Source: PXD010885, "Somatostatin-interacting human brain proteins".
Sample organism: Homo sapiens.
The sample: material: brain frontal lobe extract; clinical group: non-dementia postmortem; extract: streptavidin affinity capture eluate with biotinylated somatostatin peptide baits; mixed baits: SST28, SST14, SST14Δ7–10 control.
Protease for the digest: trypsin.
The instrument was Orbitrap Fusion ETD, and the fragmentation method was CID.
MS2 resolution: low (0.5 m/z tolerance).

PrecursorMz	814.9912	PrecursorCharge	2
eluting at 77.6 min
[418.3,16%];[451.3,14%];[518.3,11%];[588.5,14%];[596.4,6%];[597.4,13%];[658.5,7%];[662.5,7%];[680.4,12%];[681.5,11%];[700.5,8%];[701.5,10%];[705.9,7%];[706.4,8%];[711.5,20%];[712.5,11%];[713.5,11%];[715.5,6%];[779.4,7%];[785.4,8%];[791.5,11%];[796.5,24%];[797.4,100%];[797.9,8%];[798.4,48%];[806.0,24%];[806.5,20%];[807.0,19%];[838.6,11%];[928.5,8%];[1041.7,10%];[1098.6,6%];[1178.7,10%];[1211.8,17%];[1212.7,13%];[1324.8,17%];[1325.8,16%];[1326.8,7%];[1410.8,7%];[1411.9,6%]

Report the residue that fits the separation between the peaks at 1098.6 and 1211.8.
The residue mass of leucine or isoleucine (L/I) is 113.1, which matches the gap of 113.2.

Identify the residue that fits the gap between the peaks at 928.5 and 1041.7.
The step is 113.2; leucine or isoleucine (L/I) has residue mass 113.1 and matches it.

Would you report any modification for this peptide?
Yes, the peptide bears an iTRAQ 8-plex tag on the N-terminus and an iTRAQ 8-plex tag on K8.

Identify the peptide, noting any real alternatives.
[iTRAQ8plex]-ILMEHIHK[iTRAQ8plex], probability 99%

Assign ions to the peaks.
y1 +K[iTRAQ8plex] (451.3) | y2 +H (588.5) | y3 +I (701.5) | y4 +H (838.6) | y6 +ME (1098.6) | y7 +L (1211.8) | b1 +[iTRAQ8plex]-I (418.3) | b3 +LM (662.5) | b4 +E (791.5) | b5 +H (928.5) | b6 +I (1041.7) | b7 +H (1178.7) | y7-H2O^2 (597.4) | parent-H2O^2 (806.0) | y7 13C (1212.7)

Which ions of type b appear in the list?
b1, b3, b4, b5, b6 and b7.

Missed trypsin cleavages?
Zero.

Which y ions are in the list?
y1, y2, y3, y4, y6 and y7.

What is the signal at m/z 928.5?
m/z 928.5, ion b5, the first 5 residues (ILMEH), charge 1+.